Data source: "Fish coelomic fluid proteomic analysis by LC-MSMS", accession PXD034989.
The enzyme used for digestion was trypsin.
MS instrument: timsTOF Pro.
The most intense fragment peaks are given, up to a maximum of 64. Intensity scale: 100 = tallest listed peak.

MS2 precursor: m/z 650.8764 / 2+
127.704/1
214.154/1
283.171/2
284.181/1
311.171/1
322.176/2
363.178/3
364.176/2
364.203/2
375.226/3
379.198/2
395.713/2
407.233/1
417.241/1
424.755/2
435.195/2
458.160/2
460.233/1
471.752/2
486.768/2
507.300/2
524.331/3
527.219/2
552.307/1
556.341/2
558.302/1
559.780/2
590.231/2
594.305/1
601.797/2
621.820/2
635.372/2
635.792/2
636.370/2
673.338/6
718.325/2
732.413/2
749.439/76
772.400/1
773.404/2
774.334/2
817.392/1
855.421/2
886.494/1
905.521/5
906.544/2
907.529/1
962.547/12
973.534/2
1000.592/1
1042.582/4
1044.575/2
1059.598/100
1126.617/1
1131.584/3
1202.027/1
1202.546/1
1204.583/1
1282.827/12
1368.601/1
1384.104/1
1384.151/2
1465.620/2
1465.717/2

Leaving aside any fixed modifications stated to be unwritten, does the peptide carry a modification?
No, nothing to report.

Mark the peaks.
524.331 → y4
749.439 → y6 +PQ
375.226 → y6^2
424.755 → y7^2 +V
905.521 → y8 +G
962.547 → y9 +G
1059.598 → y10 +P
552.307 → b6
1126.617 → b11
507.300 → y4-17
635.372 → y5-17
732.413 → y6-17
1042.582 → y10-17
322.176 → b3-17
379.198 → b4-17
214.154 → a2
311.171 → internal-PGGV

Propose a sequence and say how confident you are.
QIPGGVPQHVLR
How sure: confident

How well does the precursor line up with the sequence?
The calculated m/z equals 650.8779; accordingly, the error equals -2.2 ppm.